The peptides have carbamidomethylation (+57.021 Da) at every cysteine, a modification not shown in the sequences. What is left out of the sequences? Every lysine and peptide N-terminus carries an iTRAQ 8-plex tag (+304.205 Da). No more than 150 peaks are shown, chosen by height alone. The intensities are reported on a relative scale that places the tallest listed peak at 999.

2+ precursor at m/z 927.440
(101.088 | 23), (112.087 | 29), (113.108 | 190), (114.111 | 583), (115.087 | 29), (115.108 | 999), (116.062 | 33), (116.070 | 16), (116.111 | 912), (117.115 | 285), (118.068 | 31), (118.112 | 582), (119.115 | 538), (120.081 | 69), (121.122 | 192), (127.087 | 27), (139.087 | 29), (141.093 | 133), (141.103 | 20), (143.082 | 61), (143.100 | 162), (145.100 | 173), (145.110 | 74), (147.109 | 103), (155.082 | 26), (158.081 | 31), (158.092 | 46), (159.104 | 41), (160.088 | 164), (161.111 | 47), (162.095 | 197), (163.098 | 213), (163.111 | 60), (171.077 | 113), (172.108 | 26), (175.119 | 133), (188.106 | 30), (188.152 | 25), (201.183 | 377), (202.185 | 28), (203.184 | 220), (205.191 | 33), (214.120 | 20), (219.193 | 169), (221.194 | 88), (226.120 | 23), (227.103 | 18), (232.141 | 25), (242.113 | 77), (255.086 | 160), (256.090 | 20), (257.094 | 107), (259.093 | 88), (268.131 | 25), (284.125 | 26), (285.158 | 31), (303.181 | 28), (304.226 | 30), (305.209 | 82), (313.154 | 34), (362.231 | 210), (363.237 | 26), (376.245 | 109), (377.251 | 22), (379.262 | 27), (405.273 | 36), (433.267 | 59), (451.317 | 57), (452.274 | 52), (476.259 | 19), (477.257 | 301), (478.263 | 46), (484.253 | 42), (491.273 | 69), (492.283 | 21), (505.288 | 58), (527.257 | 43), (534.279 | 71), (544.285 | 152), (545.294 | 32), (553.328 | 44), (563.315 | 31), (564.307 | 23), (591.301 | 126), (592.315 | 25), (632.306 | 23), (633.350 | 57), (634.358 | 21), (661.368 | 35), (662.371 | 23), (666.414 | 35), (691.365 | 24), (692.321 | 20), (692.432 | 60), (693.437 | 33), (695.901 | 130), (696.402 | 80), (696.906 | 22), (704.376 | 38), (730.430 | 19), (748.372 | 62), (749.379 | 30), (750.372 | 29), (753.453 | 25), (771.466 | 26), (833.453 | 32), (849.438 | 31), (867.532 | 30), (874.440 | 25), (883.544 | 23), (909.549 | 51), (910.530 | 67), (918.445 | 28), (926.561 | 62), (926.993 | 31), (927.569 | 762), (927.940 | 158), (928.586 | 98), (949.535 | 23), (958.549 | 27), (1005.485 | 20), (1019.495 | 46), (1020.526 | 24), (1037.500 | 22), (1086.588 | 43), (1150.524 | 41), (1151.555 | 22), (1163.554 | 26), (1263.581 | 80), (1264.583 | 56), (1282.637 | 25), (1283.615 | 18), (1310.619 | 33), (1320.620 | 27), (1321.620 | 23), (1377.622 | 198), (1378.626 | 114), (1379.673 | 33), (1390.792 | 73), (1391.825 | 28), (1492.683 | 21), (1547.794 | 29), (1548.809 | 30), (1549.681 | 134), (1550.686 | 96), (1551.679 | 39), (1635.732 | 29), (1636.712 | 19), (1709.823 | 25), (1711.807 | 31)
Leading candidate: GDGGP[Oxidation]P[Oxidation]GMTGFP[Oxidation]GAAGR
Est. probability: 35%
Other possibilities: GDGGPP[Oxidation]GM[Oxidation]TGFP[Oxidation]GAAGR, probability 30%; GDGGP[Oxidation]PGM[Oxidation]TGFP[Oxidation]GAAGR, probability 10%; anything else, probability 25%
Peaks accounted for (best match): 112.087 is R-17 immonium; 113.108 is tag reporter; 114.111 is tag reporter; 115.108 is tag reporter; 116.111 is tag reporter; 117.115 is tag reporter; 118.112 is tag reporter; 119.115 is tag reporter; 121.122 is tag reporter; 158.092 is y1-17; 175.119 is y1; 232.141 is y2; 242.113 is int. P[Oxidation]GA; 284.125 is int. GP[Oxidation]P[Oxidation]; 303.181 is y3; 313.154 is int. P[Oxidation]GAA; 362.231 is b1; 363.237 is b1 iso1; 477.257 is b2; 478.263 is b2 iso1; 527.257 is y6-17; 534.279 is b3; 544.285 is y6; 545.294 is y6 iso1; 591.301 is b4; 632.306 is y13(2+); 691.365 is y7; 748.372 is y8; 749.379 is y8 iso1; 849.438 is y9; 918.445 is p-18(2+); 1037.500 is y11; 1150.524 is y12; 1163.554 is b10; 1263.581 is y13; 1264.583 is y13 iso1; 1310.619 is b11; 1320.620 is y14; 1321.620 is y14 iso1; 1377.622 is y15; 1378.626 is y15 iso1

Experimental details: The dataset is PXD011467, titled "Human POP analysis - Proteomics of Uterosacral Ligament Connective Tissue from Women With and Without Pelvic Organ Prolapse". The sample was obtained from Homo sapiens. Recorded for this sample: material: uterosacral ligament connective tissue. The peptides come from proteins digested with trypsin. Data acquired on Q Exactive.